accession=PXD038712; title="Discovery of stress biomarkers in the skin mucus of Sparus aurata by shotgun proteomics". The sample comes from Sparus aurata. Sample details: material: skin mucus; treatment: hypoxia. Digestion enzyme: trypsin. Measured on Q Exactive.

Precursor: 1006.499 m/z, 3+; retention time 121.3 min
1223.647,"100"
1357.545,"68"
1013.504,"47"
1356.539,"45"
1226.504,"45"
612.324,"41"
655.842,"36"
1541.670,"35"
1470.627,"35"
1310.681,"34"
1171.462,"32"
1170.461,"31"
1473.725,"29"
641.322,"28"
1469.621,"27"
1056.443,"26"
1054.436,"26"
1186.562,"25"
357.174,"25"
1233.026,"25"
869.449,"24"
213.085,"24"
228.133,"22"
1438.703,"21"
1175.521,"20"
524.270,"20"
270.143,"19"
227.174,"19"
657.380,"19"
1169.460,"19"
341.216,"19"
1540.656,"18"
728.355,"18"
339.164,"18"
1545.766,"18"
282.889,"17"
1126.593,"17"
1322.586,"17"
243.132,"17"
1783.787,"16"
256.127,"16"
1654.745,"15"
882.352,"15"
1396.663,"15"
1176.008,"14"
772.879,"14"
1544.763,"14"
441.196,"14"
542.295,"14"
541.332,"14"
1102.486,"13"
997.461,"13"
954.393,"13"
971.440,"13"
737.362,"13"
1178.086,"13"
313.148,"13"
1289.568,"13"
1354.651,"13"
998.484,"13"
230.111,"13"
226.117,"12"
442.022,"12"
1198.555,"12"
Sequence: LINYC[Carbamidomethyl]HSQGISVTAYSPLGSPDRPWAK
Confidence: fairly high, 90%
Other possibilities: none
Mods: carbamidomethylation on C5
Chemical formula: C135H205N37O40S
Calculated monoisotopic mass: 3016.4865 Da
Matched intensity: 36%
Bonds covered: 11 of 26
Protein: aldose reductase (AKR1B1, A0A671YI04)
Residues: 212-238
Measured neutral mass: 3016.475 Da
Stretches of unproven order: Y4-I10, S11-T13, G19-S20, P21-D22, R23-K27
Fragment ions:
657.38	y5
869.45	y7 +PD
1013.50	y9 +GS
1126.59	y10 +L
1223.65	y11 +P
612.32	y11^2+
1310.68	y12 +S
655.84	y12^2+
227.17	b2 +LI
341.22	b3 +N
1186.56	b10
1473.73	b13 +SVT
737.36	b13^2+
1544.76	b14 +A
772.88	b14^2+
1056.44	b9-NH3
1354.65	b12-H2O
728.36	b13-H2O^2+
1545.77	b14 isotope